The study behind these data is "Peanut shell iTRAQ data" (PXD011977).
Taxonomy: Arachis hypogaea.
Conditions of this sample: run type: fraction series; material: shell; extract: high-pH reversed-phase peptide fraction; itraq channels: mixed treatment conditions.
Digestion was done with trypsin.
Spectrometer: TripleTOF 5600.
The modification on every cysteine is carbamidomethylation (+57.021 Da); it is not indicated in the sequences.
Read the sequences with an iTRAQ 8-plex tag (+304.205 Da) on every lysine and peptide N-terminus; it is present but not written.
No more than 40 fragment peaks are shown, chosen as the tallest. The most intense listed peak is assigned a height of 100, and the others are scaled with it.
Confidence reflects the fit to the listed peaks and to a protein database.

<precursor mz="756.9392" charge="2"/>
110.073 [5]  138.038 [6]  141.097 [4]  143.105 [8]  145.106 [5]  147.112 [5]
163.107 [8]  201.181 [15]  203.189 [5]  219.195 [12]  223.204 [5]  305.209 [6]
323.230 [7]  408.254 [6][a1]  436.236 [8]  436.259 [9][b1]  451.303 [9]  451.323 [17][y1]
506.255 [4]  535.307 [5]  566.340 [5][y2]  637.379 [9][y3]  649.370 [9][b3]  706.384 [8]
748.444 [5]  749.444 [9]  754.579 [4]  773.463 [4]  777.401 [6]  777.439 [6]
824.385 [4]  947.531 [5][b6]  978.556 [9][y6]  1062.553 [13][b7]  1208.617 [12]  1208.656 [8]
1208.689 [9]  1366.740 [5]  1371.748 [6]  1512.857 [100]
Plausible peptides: {"MVNQVADK": "98%"}
PTMs: only the fixed ones
Error: +3.1 ppm
Bond coverage: 6 of 7
Neutral mass: 1511.864 Da